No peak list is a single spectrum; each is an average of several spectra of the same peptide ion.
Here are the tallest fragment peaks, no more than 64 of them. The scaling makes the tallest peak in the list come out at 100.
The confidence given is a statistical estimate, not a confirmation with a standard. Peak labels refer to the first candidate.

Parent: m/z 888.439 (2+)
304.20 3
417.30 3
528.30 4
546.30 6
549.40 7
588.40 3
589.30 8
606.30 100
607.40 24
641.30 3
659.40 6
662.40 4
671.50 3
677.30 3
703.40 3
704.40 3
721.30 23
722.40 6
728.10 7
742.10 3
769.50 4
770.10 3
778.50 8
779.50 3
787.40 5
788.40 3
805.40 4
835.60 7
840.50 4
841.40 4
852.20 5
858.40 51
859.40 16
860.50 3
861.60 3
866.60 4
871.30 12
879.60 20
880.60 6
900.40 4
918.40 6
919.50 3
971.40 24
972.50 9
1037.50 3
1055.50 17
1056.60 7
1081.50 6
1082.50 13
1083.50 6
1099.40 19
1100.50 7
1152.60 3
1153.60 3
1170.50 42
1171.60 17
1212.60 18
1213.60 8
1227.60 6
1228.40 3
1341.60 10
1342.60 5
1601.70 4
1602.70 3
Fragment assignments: 304.20 b3-H2O+; 417.30 b4-H2O+; 546.30 b5-H2O+; 589.30 y5-NH3+; 606.30 y5+; 607.40 y5+ isotope; 659.40 b6-H2O+; 671.50 y11++; 677.30 b6+; 721.30 y6+; 722.40 y6+ isotope; 778.50 y13++; 787.40 b7-H2O+; 805.40 b7+; 841.40 y7-NH3+; 858.40 y7+; 859.40 y7+ isotope; 879.60 p-H2O++; 900.40 b8-H2O+; 918.40 b8+; 919.50 b8+ isotope; 971.40 y8+; 972.50 y8+ isotope; 1037.50 b9-H2O+; 1055.50 b9+; 1056.60 b9+ isotope; 1081.50 y9-H2O+; 1082.50 y9-NH3+; 1083.50 y9-NH3+ isotope; 1099.40 y9+; 1100.50 y9+ isotope; 1152.60 b10-H2O+; 1170.50 b10+; 1171.60 b10+ isotope; 1212.60 y10+; 1213.60 y10+ isotope; 1227.60 b11+; 1228.40 b11+ isotope; 1341.60 y11+; 1342.60 y11+ isotope; 1601.70 b14+; 1602.70 b14+ isotope
Sequences that fit:
  GYTIEIQIHDGPYNR, confident, 99%
Formula: C79H118N22O25
Calculated monoisotopic mass: 1774.8638 Da
Bond coverage: 10 of 14
Protein match: Probable pyruvate decarboxylase Pdc101 (pdc101, Q92345)
Position in protein: 475-489
Taxon: Schizosaccharomyces pombe
Order not shown by the fragments: G1-Y2, T3-I4, P12-N14

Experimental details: The sample was obtained from Schizosaccharomyces pombe. Fragmentation = CID. Fragment masses are of low resolution, good to about 0.5 m/z.